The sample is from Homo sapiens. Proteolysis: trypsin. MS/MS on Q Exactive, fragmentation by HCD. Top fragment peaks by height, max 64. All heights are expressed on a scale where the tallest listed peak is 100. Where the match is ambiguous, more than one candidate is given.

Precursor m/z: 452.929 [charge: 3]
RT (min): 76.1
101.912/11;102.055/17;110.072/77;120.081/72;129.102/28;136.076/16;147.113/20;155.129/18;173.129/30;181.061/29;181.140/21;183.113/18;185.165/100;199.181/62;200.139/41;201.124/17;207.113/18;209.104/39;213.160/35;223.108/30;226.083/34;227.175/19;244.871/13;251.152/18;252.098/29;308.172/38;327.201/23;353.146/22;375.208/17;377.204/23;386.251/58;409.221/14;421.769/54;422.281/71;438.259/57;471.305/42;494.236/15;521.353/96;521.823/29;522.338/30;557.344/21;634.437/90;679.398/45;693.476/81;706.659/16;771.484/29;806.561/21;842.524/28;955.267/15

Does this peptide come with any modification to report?
Reportable modification: yes; a heavy SILAC label on R13.

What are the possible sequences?
ENATVAHLVGALR(+6)
Assignment confidence: near certain

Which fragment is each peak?
y1+ 181.140
y4+ 422.281
y5+ 521.353
y6+ 634.437
y7+ 771.484
y7++ 386.251
y8+ 842.524
y8++ 421.769
y9++ 471.305
y10++ 521.823
y11++ 557.344
b2-H2O+ 226.083
a1+ 102.055
int(VAH) 308.172
int(TVAH) 409.221
Imm-H 110.072

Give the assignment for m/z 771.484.
At m/z 771.484 the ion is y7+, which denotes the last 7 residues (HLVGALR), charge 1+.

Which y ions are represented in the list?
y1, y4, y5, y6, y7, y8, y9, y10 and y11.